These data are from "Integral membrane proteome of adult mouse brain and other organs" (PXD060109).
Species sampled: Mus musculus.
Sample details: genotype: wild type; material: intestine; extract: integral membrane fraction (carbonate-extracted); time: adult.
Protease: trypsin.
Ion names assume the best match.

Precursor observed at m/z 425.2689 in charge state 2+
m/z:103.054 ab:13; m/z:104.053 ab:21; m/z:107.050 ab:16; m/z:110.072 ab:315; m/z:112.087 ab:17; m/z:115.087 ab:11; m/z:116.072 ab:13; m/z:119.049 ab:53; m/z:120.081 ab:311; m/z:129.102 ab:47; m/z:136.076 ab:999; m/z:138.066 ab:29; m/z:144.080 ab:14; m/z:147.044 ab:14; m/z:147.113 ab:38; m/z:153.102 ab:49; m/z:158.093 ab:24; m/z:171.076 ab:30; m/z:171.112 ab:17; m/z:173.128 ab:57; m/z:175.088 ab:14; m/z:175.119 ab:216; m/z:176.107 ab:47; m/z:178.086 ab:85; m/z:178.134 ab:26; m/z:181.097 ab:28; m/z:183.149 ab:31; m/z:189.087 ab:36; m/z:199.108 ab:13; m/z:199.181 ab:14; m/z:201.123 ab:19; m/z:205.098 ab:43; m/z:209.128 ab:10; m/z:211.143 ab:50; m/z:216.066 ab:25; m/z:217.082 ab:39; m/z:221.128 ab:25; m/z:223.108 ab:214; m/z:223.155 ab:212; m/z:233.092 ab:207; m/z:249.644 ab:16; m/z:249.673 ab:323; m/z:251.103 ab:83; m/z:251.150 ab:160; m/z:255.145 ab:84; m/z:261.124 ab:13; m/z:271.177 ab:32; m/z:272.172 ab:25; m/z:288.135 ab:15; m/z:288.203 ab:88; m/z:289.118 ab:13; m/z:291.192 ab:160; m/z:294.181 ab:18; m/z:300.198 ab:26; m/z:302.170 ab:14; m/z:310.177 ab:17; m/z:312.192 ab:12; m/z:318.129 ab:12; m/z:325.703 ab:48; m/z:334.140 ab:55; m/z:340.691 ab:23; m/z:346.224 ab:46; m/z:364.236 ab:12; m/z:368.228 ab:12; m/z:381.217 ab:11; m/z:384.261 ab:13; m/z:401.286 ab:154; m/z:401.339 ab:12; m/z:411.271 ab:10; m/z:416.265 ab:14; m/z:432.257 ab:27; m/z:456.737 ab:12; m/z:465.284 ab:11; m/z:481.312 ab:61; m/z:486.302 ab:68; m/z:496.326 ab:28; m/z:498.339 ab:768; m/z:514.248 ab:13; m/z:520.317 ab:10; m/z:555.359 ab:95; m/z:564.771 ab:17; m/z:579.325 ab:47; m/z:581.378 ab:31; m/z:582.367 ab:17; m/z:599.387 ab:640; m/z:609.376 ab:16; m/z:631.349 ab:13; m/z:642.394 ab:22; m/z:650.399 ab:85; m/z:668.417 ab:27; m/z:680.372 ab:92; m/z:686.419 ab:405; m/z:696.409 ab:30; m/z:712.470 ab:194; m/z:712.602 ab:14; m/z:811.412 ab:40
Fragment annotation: 599.39 -> y(5); 110.07 -> imm. H; 175.12 -> y(1); 223.16 -> a(2); 712.47 -> y(6); 291.19 -> y(5)-H2O++; 251.15 -> b(2); 255.15 -> y(2)-NH3; 486.30 -> y(4); 346.22 -> b(3)-H2O; 581.38 -> y(5)-H2O; 300.20 -> y(5)++; 272.17 -> y(2); 158.09 -> y(1)-NH3; 294.18 -> int TLP-H2O; 582.37 -> y(5)-NH3; 112.09 -> imm. R-NH3; 416.27 -> precursor-H2O++; 368.23 -> y(3)-NH3; 312.19 -> int TLP; 364.24 -> b(3); 465.28 -> b(4)
Ranked matches:
1. HLLTLPR - very strong
Share of listed intensity explained: 30%
Species: Mus musculus
Order taken from the database: none
Likely also present: FTDTMTFKER, 3+, precursor 425.87. Ions: 432.26 -> y(3); 579.33 -> y(4); 680.37 -> y(5); 811.41 -> y(6)